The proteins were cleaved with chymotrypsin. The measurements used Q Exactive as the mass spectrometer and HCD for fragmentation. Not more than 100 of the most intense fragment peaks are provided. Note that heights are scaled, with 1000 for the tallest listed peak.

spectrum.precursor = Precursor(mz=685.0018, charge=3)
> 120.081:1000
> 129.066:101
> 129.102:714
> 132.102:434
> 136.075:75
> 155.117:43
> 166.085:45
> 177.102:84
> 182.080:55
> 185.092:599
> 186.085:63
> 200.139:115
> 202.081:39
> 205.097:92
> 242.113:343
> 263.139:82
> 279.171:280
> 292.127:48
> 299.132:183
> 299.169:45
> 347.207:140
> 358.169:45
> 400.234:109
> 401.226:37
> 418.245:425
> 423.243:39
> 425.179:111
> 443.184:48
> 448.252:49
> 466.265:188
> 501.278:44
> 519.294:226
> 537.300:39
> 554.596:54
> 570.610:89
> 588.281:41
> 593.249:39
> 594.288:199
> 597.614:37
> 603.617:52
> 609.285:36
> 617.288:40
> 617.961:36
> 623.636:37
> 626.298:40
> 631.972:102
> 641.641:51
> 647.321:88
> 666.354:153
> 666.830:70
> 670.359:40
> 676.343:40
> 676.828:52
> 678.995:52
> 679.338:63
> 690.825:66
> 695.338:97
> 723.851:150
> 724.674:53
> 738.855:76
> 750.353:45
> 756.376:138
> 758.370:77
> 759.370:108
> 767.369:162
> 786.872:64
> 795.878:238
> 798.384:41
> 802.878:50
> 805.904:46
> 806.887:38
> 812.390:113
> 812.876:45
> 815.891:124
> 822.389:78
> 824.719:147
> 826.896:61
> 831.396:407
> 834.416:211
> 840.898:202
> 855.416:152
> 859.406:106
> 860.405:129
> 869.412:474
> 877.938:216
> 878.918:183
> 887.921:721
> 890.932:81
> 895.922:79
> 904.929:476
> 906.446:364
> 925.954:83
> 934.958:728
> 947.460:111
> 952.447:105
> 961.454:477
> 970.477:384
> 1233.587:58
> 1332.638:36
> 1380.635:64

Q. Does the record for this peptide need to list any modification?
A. Yes, acetylation on the N-terminus.

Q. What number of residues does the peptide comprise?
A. Residue count: 22.

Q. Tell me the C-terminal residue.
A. That is leucine or isoleucine (L/I).

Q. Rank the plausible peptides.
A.
1) [+42.0106]-AAGGSGVGGKRSSKSDADSGFL, 99%

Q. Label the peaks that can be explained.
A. 120.081 [immonium F]; 129.066 [internal AG]; 132.102 [y1]; 177.102 [internal GF-CO]; 185.092 [b2]; 186.085 [internal AGG]; 202.081 [internal GGS]; 205.097 [internal GF]; 242.113 [b3]; 279.171 [y2]; 292.127 [internal SGF]; 299.132 [b4]; 425.179 [b6-H2O]; 443.184 [b6]; 609.285 [y6]; 626.298 [y12-H2O^2+]; 647.321 [y21^3+]; 678.995 [prec-H2O^3+]; 756.376 [y15^2+]; 767.369 [b10-NH3]; 805.904 [y16^2+]; 806.887 [b18-H2O^2+]; 815.891 [b18^2+]; 834.416 [y17^2+]; 859.406 [b19^2+]; 877.938 [y18^2+]; 878.918 [b20-H2O^2+]; 887.921 [b20^2+]; 906.446 [y19^2+]; 925.954 [y20-H2O^2+]; 934.958 [y20^2+]; 952.447 [b21-H2O^2+]; 961.454 [b21^2+]; 970.477 [y21^2+]